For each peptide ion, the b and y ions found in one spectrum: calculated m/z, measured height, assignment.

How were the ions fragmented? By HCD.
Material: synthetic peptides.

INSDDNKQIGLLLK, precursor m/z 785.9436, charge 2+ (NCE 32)
m/z 147.1128 intensidad 760 [y1]
m/z 228.1343 intensidad 640 [b2]
m/z 260.1969 intensidad 1000 [y2]
m/z 315.1663 intensidad 200 [b3]
m/z 373.2809 intensidad 430 [y3]
m/z 430.1932 intensidad 70 [b4]
m/z 486.3650 intensidad 130 [y4]
m/z 513.8372 intensidad 110 [y9++]
m/z 543.2647 intensidad 120 [b10++]
m/z 543.3865 intensidad 750 [y5]
m/z 545.2202 intensidad 110 [b5]
m/z 571.3506 intensidad 80 [y10++]
m/z 599.8068 intensidad 110 [b11++]
m/z 628.8641 intensidad 110 [y11++]
m/z 656.3488 intensidad 40 [b12++]
m/z 656.4705 intensidad 370 [y6]
m/z 659.2631 intensidad 60 [b6]
m/z 672.3801 intensidad 540 [y12++]
m/z 712.8908 intensidad 60 [b13++]
m/z 729.4016 intensidad 760 [y13++]
m/z 784.5291 intensidad 350 [y7]
m/z 787.3581 intensidad 120 [b7]
m/z 912.6241 intensidad 170 [y8]
m/z 915.4166 intensidad 280 [b8]
m/z 1026.6670 intensidad 210 [y9]
m/z 1028.5007 intensidad 180 [b9]
m/z 1085.5222 intensidad 350 [b10]
m/z 1141.6940 intensidad 180 [y10]
m/z 1198.6062 intensidad 340 [b11]
m/z 1256.7208 intensidad 180 [y11]
m/z 1311.6903 intensidad 160 [b12]
m/z 1343.7529 intensidad 360 [y12]
m/z 1424.7744 intensidad 60 [b13]
m/z 1457.7958 intensidad 80 [y13]

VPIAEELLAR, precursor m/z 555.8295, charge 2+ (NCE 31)
m/z 175.1190 intensidad 50 [y1]
m/z 197.1284 intensidad 180 [b2]
m/z 246.1561 intensidad 30 [y2]
m/z 310.2125 intensidad 50 [b3]
m/z 359.2401 intensidad 40 [y3]
m/z 381.2496 intensidad 40 [b4]
m/z 472.3242 intensidad 50 [y4]
m/z 506.2953 intensidad 1000 [y9++]
m/z 510.2922 intensidad 10 [b5]
m/z 601.3668 intensidad 90 [y5]
m/z 730.4094 intensidad 170 [y6]
m/z 801.4465 intensidad 580 [y7]
m/z 914.5306 intensidad 300 [y8]
m/z 1011.5833 intensidad 100 [y9]

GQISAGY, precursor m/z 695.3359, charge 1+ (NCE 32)
m/z 182.0812 intensidad 110 [y1]
m/z 186.0873 intensidad 1000 [b2]
m/z 239.1026 intensidad 340 [y2]
m/z 299.1714 intensidad 220 [b3]
m/z 310.1397 intensidad 90 [y3]
m/z 386.2034 intensidad 80 [b4]
m/z 397.1718 intensidad 70 [y4]
m/z 457.2405 intensidad 40 [b5]
m/z 510.2558 intensidad 40 [y5]
m/z 514.2620 intensidad 40 [b6]

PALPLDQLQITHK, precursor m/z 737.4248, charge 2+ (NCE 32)
m/z 147.1128 intensidad 20 [y1]
m/z 169.0972 intensidad 1000 [b2]
m/z 282.1812 intensidad 300 [b3]
m/z 284.1717 intensidad 80 [y2]
m/z 379.2340 intensidad 40 [b4]
m/z 385.2194 intensidad 90 [y3]
m/z 491.7694 intensidad 10 [y8++]
m/z 498.3035 intensidad 60 [y4]
m/z 548.3115 intensidad 20 [y9++]
m/z 596.8379 intensidad 330 [y10++]
m/z 607.3450 intensidad 20 [b6]
m/z 626.3621 intensidad 50 [y5]
m/z 653.3799 intensidad 90 [y11++]
m/z 739.4461 intensidad 50 [y6]
m/z 867.5047 intensidad 70 [y7]
m/z 982.5316 intensidad 130 [y8]
m/z 1095.6157 intensidad 70 [y9]
m/z 1192.6685 intensidad 540 [y10]
m/z 1305.7526 intensidad 30 [y11]
m/z 1376.7897 intensidad 20 [y12]

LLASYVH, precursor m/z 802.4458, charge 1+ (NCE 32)
m/z 156.0768 intensidad 1000 [y1]
m/z 227.1754 intensidad 220 [b2]
m/z 255.1452 intensidad 590 [y2]
m/z 298.2125 intensidad 140 [b3]
m/z 385.2445 intensidad 170 [b4]
m/z 418.2085 intensidad 130 [y3]
m/z 505.2405 intensidad 190 [y4]
m/z 548.3079 intensidad 160 [b5]
m/z 576.2776 intensidad 140 [y5]
m/z 647.3763 intensidad 70 [b6]
m/z 689.3617 intensidad 30 [y6]

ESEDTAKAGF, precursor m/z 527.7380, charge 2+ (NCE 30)
m/z 166.0863 intensidad 740 [y1]
m/z 217.0819 intensidad 510 [b2]
m/z 223.1077 intensidad 470 [y2]
m/z 294.1448 intensidad 130 [y3]
m/z 297.6659 intensidad 80 [y6++]
m/z 346.1245 intensidad 80 [b3]
m/z 355.1794 intensidad 20 [y7++]
m/z 419.7007 intensidad 20 [y8++]
m/z 422.2398 intensidad 760 [y4]
m/z 445.1985 intensidad 30 [b9++]
m/z 461.1514 intensidad 20 [b4]
m/z 463.2167 intensidad 40 [y9++]
m/z 493.2769 intensidad 1000 [y5]
m/z 562.1991 intensidad 20 [b5]
m/z 594.3246 intensidad 710 [y6]
m/z 633.2362 intensidad 10 [b6]
m/z 709.3515 intensidad 710 [y7]
m/z 832.3683 intensidad 30 [b8]
m/z 838.3941 intensidad 270 [y8]
m/z 889.3898 intensidad 40 [b9]
m/z 925.4261 intensidad 80 [y9]